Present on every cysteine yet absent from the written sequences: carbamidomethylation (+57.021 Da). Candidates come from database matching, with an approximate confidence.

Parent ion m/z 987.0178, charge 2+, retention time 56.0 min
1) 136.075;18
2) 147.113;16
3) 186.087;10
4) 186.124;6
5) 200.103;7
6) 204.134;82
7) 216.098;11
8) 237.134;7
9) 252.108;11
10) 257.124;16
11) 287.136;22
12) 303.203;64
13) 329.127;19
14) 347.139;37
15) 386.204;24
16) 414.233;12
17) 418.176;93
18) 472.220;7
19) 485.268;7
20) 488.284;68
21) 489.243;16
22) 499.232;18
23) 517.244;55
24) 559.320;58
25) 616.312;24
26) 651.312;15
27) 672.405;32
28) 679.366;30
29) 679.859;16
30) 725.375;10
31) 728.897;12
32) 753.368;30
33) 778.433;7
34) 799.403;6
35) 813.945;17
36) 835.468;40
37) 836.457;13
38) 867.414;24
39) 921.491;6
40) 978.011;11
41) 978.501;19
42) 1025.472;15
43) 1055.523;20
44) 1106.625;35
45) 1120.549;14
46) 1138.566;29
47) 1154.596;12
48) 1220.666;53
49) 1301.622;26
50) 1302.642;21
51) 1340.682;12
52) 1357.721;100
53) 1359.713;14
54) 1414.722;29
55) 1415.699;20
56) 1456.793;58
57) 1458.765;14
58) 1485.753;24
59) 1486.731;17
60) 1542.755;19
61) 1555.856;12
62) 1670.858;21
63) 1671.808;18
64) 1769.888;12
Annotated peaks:
  147.113 y1+ +K
  204.134 y2+ +G
  303.203 y3+ +V
  488.284 y5+ +GQ
  559.320 y6+ +A
  672.405 y7+ +L
  835.468 y8+ +Y
  1106.625 y11+ +GTI
  1220.666 y12+ +N
  1357.721 y13+ +H
  679.366 y13++
  1456.793 y14+ +V
  728.897 y14++
  1555.856 y15+ +V
  778.433 y15++
  813.945 y16++ +A
  921.491 y18++ +SQ
  347.139 b3+ +MSQ
  418.176 b4+ +A
  517.244 b5+ +V
  616.312 b6+ +V
  753.368 b7+ +H
  867.414 b8+ +N
  1025.472 b10+ +GT
  1138.566 b11+ +I
  1301.622 b12+ +Y
  651.312 b12++
  1414.722 b13+ +L
  1485.753 b14+ +A
  1542.755 b15+ +G
  1769.888 b17+ +QV
  186.124 y2-H2O+
  414.233 y4-NH3+
  1340.682 y13-NH3+
  329.127 b3-H2O+
  499.232 b5-H2O+
  1120.549 b11-H2O+
  725.375 a7+
  978.011 precursor-H2O++
  978.501 precursor-NH3++
  186.087 int. GQ
  200.103 int. QA
  216.098 int. SQ
  237.134 int. VH
  252.108 int. HN
  257.124 int. AGQ
  287.136 int. SQA
  386.204 int. SQAV
  136.075 imm. Y
Top candidate: MSQAVVHNGTIYLAGQVGK
Confidence: secure
Modifications: none | Molecular formula: C86H141N25O26S | Theoretical neutral mass: 1972.0200 Da | Mass error: +0.5 ppm | Explained intensity: 86% | Backbone bonds with an ion: 16 of 18 | Protein: Endoribonuclease L-PSP (Pden_3910, A1B8Y2) | Order taken from the database: S2-Q3, G9-T10

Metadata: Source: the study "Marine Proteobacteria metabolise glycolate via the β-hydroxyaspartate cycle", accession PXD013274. Species sampled: Paracoccus denitrificans PD1222. Experimental condition: strain: PD1222; material: cells; time: mid-exponential phase; extract: SDS lysate, tryptic peptides (SP3). enzyme=trypsin. The instrument was Q Exactive.